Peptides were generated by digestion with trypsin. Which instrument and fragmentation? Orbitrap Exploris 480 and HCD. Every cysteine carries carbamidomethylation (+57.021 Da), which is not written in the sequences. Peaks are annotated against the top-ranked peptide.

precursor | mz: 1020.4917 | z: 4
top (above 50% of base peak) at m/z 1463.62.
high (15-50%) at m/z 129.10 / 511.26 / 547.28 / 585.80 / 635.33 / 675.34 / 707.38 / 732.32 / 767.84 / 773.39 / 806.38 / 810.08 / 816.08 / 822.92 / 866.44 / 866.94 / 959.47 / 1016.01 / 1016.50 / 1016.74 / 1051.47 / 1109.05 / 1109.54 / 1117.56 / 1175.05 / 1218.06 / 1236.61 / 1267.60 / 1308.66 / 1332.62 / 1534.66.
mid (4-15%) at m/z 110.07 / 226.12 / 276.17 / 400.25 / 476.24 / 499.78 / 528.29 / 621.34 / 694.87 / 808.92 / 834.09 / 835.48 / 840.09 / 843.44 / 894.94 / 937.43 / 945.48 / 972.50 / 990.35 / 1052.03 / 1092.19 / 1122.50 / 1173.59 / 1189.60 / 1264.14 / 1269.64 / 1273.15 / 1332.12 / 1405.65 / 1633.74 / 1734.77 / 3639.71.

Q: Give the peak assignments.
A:
int PQ 226.12
y2 276.17
int KTVA 400.25
y4 476.24
b8++ 499.78
b4 511.26
b9++ 528.29
y5 547.28
b10++ 585.80
b11++ 635.33
y6 675.34
b6 707.38
y13++ 732.32
y14++ 767.84
b13++ 773.39
y7 806.38
b22+++ 816.08
b14++ 822.92
b7 835.48
b15++ 866.44
b15++ 13C 866.94
b16++ 894.94
y8 937.43
b17++ 959.47
b18++ 1016.01
b18++ 13C 1016.50
y9 1051.47
b20++ 1109.05
b20++ 13C 1109.54
y10 1122.50
y23++ 1218.06
b23-H2O++ 1264.14
y24++ 1267.60
b23++ 1273.15
b24++ 1308.66
y25++ 1332.12
y25++ 13C 1332.62
y26++ 1405.65
y13 1463.62
y14 1534.66
y15 1633.74
y16 1734.77

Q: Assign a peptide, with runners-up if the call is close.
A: RPQEPVKYGDVFEVSGELADKTVAPEDANMMQAAETR - 0.99

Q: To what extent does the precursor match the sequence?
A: That is an error of -0.9 ppm, since the calculated m/z is 1020.4926.

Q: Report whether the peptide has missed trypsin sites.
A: 2 in total, after K7 and K21.

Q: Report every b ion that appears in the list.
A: b4, b6, b7, b8, b9, b10, b11, b13, b14, b15, b16, b17, b18, b20, b22, b23 and b24.

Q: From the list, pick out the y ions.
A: y2, y4, y5, y6, y7, y8, y9, y10, y13, y14, y15, y16, y23, y24, y25 and y26.